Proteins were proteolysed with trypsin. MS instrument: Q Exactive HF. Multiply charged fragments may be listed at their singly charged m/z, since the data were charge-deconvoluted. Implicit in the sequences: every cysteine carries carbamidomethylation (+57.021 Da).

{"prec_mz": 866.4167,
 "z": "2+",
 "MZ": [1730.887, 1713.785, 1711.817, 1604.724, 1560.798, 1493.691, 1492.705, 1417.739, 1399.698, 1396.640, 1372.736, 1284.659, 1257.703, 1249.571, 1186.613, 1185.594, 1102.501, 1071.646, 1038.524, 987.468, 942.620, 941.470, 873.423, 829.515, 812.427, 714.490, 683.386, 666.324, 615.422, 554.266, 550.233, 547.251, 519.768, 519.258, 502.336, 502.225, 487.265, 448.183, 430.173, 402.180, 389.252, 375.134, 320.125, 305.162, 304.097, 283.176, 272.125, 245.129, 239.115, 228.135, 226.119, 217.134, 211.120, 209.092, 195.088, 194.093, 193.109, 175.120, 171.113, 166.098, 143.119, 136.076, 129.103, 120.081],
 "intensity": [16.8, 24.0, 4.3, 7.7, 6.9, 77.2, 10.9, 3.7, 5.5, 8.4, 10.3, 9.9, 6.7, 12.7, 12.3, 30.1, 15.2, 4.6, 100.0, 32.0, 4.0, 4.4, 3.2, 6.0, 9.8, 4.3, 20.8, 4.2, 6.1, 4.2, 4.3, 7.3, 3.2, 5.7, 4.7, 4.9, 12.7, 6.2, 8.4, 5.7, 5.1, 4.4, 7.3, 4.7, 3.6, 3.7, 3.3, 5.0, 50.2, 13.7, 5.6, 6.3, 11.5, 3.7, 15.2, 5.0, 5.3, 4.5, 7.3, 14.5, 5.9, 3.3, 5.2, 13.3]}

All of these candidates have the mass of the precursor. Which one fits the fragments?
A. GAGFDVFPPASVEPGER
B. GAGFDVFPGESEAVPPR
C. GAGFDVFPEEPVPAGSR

Option C: GAGFDVFPEEPVPAGSR. Series b and y, matched ions: 9 for A, 9 for B and 12 for C.

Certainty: 99%
Matched peaks: 120.08 Imm-F, 175.12 y1, 226.12 int. PAG, 245.13 y2-NH3, 320.13 int. GFD, 430.17 b5-H2O, 448.18 b5, 487.27 y5, 519.26 a6, 519.77 y10^2, 547.25 b6, 683.39 y7, 812.43 y8, 941.47 y9, 1038.52 y10, 1185.59 y11, 1284.66 y12, 1399.70 y13